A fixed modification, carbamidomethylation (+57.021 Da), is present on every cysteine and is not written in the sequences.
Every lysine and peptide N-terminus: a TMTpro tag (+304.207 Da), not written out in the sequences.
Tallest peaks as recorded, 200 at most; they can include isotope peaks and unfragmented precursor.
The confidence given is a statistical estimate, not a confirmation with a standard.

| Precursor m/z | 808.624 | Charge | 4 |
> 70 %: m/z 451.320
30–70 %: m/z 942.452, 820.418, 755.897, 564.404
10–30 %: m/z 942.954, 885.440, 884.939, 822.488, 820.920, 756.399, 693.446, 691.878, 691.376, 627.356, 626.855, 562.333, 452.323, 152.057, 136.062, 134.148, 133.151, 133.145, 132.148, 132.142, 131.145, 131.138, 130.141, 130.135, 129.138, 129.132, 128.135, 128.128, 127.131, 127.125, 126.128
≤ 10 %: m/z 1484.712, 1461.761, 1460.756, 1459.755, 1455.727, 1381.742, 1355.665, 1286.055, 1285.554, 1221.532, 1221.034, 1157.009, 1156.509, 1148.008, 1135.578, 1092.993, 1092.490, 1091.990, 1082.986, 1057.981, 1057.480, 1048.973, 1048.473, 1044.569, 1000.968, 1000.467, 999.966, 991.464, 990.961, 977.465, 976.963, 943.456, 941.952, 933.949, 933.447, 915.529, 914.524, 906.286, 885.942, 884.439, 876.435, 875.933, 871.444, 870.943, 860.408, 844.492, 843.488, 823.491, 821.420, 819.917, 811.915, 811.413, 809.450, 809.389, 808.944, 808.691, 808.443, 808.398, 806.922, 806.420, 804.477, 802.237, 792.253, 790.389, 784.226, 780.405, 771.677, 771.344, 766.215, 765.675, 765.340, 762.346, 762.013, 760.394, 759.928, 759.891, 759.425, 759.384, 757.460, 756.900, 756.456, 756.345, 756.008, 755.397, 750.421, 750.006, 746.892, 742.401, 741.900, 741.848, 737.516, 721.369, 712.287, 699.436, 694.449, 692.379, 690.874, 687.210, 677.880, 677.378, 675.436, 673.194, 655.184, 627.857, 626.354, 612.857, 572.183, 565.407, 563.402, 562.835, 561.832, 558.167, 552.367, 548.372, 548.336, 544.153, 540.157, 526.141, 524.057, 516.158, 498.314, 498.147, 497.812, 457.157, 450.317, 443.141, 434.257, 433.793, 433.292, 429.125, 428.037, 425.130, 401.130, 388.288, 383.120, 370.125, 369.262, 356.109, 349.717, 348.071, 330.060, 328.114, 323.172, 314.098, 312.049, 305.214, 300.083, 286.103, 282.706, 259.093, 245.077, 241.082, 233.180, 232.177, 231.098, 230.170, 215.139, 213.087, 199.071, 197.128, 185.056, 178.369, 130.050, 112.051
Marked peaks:
451.320  y1
564.404  y2
282.706  y2++
693.446  y3
822.488  y4
737.516  b1
369.262  b1++
433.292  b3++
497.812  b4++
562.333  b5++
626.855  b6++
1381.742  b7
691.376  b7++
755.897  b8++
820.418  b9++
884.939  b10++
942.452  b11++
999.966  b12++
1057.480  b13++
675.436  y3-H2O
804.477  y4-H2O
1135.578  y7-H3PO4
746.892  b8-H2O++
811.413  b9-H2O++
875.933  b10-H2O++
933.447  b11-H2O++
990.961  b12-H2O++
1048.473  b13-H2O++
1091.990  b14-H3PO4++
1156.509  b15-H3PO4++
1221.034  b16-H3PO4++
1285.554  b17-H3PO4++
231.098  int EE-CO
241.082  int EE-H2O
245.077  int ED
259.093  int EE
305.214  tag ion
126.128  reporter
127.125  reporter
127.131  reporter
128.128  reporter
128.135  reporter
129.132  reporter
129.138  reporter
130.135  reporter
130.141  reporter
131.138  reporter
131.145  reporter
132.142  reporter
132.148  reporter
133.145  reporter
133.151  reporter
134.148  reporter
433.793  b3++ isotope
452.323  y1 isotope
498.314  b4++ isotope
562.835  b5++ isotope
565.407  y2 isotope
627.356  b6++ isotope
627.857  b6++ 2nd isotope
691.878  b7++ isotope
692.379  b7++ 2nd isotope
694.449  y3 isotope
756.399  b8++ isotope
756.900  b8++ 2nd isotope
811.915  b9-H2O++ isotope
820.920  b9++ isotope
821.420  b9++ 2nd isotope
823.491  y4 isotope
876.435  b10-H2O++ isotope
885.440  b10++ isotope
885.942  b10++ 2nd isotope
933.949  b11-H2O++ isotope
942.954  b11++ isotope
943.456  b11++ 2nd isotope
991.464  b12-H2O++ isotope
1000.467  b12++ isotope
1000.968  b12++ 2nd isotope
1048.973  b13-H2O++ isotope
1057.981  b13++ isotope
1092.490  b14-H3PO4++ isotope
1092.993  b14-H3PO4++ 2nd isotope
1157.009  b15-H3PO4++ isotope
1221.532  b16-H3PO4++ isotope
1286.055  b17-H3PO4++ isotope
Match: KGAEEEEEEEDDDS(+79.97)EEEIK
ID confidence: 99%
Alternative assignments: none in contention
Modifications: phosphorylation on S14; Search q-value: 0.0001; Measured neutral mass: 3230.467 Da; Residues the ladder does not order: G2-A3, S14-E15

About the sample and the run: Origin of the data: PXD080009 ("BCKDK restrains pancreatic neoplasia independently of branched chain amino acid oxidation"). The sample was sourced from Mus musculus. Experimental condition: material: pancreas tissue; extract: phosphopeptide enrichment (Fe-NTA). Enzymatic digestion was performed using trypsin. Instrument: Orbitrap Fusion Lumos; fragmentation: HCD.